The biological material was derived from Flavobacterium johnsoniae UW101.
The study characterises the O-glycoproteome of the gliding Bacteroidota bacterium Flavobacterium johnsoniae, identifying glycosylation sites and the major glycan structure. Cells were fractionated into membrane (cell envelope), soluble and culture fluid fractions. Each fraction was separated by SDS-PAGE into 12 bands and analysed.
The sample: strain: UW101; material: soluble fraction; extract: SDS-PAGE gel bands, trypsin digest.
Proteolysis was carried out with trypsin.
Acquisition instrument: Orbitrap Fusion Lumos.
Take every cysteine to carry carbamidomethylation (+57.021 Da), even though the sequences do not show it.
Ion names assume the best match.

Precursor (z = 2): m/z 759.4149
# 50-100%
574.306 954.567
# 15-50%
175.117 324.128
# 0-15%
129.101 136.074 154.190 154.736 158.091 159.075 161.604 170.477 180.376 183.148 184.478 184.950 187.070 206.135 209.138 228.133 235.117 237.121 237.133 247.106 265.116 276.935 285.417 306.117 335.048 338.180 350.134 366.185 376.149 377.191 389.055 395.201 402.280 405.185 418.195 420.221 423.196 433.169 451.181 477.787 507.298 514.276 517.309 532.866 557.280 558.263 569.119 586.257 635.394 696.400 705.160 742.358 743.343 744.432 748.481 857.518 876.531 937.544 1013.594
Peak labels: {"175.117": "y1", "402.280": "y3", "517.309": "y4", "744.432": "y7", "857.518": "y8", "954.567": "y9", "477.787": "y9 2+", "187.070": "b2", "350.134": "b3", "451.181": "b4", "158.091": "y1-NH3", "937.544": "y9-NH3", "433.169": "b4-H2O", "159.075": "a2", "228.133": "internal GVA", "136.074": "Y immonium"}
Leading candidate: GEYTIPLGVADVKR, probability 99%
Mods: none | Precursor error: -6.4 ppm | Intensity explained: 35% | Taxon: Flavobacterium johnsoniae